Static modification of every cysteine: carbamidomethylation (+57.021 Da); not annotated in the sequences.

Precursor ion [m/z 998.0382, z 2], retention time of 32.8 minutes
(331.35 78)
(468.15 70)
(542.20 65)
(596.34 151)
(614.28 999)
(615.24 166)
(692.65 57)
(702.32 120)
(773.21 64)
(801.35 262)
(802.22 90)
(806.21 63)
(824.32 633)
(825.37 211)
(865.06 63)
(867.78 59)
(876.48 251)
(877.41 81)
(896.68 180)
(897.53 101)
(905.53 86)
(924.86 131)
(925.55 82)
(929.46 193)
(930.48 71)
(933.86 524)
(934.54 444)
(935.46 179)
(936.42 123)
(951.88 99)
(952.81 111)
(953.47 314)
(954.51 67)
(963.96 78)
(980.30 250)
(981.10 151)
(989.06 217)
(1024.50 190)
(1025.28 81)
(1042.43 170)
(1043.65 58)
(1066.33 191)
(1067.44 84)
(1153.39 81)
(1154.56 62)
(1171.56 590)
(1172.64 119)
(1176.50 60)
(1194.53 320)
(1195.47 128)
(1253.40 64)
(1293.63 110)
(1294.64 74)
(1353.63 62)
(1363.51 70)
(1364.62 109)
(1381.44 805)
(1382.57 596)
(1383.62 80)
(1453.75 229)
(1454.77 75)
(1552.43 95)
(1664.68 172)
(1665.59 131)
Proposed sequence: KGQEVCVKIEPIPGESPK
Match confidence: confident, 99%
Modifications: only the fixed ones; Elemental formula: C87H147N23O28S; Calculated monoisotopic mass: 1994.0507 Da; Precursor error: +5.6 ppm
Matched peaks: 331.35 -> y3+, 468.15 -> y9-H2O++, 542.20 -> b5+, 596.34 -> y6-H2O+, 614.28 -> y6+, 615.24 -> y6+ 13C, 702.32 -> b6+, 773.21 -> a7+, 801.35 -> b7+, 802.22 -> b7+ 13C, 806.21 -> y8-H2O+, 824.32 -> y8+, 825.37 -> y8+ 13C, 876.48 -> b16++, 905.53 -> y16++, 924.86 -> b17++ or y17-H2O++, 929.46 -> b8+, 930.48 -> b8+ 13C, 933.86 -> y17++, 953.47 -> y9+, 954.51 -> y9+ 13C, 989.06 -> precursor-H2O++, 1024.50 -> b9-H2O+, 1042.43 -> b9+, 1066.33 -> y10+, 1067.44 -> y10+ 13C, 1153.39 -> b10-H2O+, 1171.56 -> b10+, 1172.64 -> b10+ 13C, 1176.50 -> y11-H2O+, 1194.53 -> y11+, 1195.47 -> y11+ 13C, 1293.63 -> y12+, 1294.64 -> y12+ 13C, 1353.63 -> a12+, 1363.51 -> b12-H2O+, 1364.62 -> b12-NH3+, 1381.44 -> b12+, 1382.57 -> b12+ 13C, 1453.75 -> y13+, 1454.77 -> y13+ 13C, 1664.68 -> b15+ or y15-NH3+

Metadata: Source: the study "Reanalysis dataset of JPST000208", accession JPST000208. The biological source of the sample is Homo sapiens. Conditions of this sample: material: cultured cells; health: colorectal cancer; mixed cell lines: SW480 (non-metastatic) and SW620 (metastatic). The proteins were cleaved with trypsin. Analysis was carried out on LTQ Orbitrap Velos. Fragment masses are of low resolution, good to about 0.5 m/z.